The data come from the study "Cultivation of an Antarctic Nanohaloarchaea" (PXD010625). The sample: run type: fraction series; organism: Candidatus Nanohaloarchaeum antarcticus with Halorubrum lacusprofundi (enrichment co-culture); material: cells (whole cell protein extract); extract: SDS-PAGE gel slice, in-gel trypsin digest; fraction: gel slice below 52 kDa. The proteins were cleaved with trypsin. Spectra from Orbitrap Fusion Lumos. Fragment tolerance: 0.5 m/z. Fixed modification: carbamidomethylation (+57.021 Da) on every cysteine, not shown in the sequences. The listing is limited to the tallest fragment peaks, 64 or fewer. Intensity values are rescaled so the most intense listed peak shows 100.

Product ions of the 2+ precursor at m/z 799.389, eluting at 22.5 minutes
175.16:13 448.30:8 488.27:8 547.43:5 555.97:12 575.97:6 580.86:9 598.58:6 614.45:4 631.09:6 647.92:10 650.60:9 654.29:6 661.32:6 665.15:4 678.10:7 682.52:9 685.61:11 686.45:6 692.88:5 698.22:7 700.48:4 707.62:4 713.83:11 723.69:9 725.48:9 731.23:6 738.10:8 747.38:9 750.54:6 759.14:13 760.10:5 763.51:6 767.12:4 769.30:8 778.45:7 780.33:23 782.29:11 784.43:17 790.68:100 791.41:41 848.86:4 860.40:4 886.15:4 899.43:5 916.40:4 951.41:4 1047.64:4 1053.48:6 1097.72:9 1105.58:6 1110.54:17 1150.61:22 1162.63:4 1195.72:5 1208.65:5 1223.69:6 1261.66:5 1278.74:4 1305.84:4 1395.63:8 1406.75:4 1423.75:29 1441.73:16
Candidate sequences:
  RYQPHDPSEIAER 99%
Calculated monoisotopic mass: 1596.7645 Da
Cleavages seen: 9 of 12
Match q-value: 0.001
Order not fixed by the main ion series: D6-E9
Peaks accounted for: 790.68 = precursor-18^2; 1423.75 = b12; 780.33 = b6-17; 1150.61 = y10; 1110.54 = b9; 784.43 = y7-17; 1441.73 = y12; 175.16 = y1; 555.97 = b9^2; 647.92 = b11^2; 682.52 = b5; 488.27 = y4; 448.30 = b3; 575.97 = y10^2; 1053.48 = y9; 1223.69 = b10; 1261.66 = y11-17; 1195.72 = a10; 899.43 = y8-17; 916.40 = y8; 1406.75 = b12-17; 1278.74 = y11